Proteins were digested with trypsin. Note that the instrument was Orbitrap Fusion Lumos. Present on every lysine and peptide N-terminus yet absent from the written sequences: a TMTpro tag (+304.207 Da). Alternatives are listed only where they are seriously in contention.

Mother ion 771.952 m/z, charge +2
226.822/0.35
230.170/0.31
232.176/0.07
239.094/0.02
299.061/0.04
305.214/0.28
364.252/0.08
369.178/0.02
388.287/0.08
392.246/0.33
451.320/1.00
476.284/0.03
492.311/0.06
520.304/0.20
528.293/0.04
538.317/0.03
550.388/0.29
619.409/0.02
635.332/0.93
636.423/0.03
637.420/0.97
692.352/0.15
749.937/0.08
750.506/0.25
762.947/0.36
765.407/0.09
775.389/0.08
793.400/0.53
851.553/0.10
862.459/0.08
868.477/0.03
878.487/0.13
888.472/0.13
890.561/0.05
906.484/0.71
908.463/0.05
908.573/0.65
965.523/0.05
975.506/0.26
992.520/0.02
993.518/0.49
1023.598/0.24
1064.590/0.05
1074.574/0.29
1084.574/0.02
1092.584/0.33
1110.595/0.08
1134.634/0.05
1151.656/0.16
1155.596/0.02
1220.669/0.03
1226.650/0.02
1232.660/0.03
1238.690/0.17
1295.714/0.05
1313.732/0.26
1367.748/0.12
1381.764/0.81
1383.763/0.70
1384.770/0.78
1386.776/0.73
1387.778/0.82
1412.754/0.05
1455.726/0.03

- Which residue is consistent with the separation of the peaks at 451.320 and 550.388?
  A gap of 99.068 fits valine (V), residue mass 99.068.

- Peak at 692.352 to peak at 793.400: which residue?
  The step is 101.048; threonine (T) has residue mass 101.048 and matches it.

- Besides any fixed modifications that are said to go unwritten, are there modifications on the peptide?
  No, none to report.

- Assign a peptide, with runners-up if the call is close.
  SQDGTISVK (prob. 99%)

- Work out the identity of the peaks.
  m/z 451.320: y(1)
m/z 637.420: y(3)
m/z 635.332: b(3)
m/z 906.484: b(6)
m/z 908.573: y(6)
m/z 793.400: b(5)
m/z 993.518: b(7)
m/z 762.947: precursor-H2O++
m/z 392.246: b(1)
m/z 1092.584: b(8)
m/z 550.388: y(2)
m/z 1074.574: b(8)-H2O
m/z 305.214: cleaved tag
m/z 975.506: b(7)-H2O
m/z 750.506: y(4)
m/z 1023.598: y(7)
m/z 520.304: b(2)
m/z 1151.656: y(8)
m/z 692.352: b(4)
m/z 878.487: a(6)
m/z 888.472: b(6)-H2O
m/z 851.553: y(5)
m/z 765.407: a(5)
m/z 775.389: b(5)-H2O
m/z 364.252: a(1)
m/z 492.311: a(2)
m/z 1064.590: a(8)
m/z 890.561: y(6)-H2O
m/z 965.523: a(7)
m/z 1134.634: y(8)-NH3
m/z 619.409: y(3)-H2O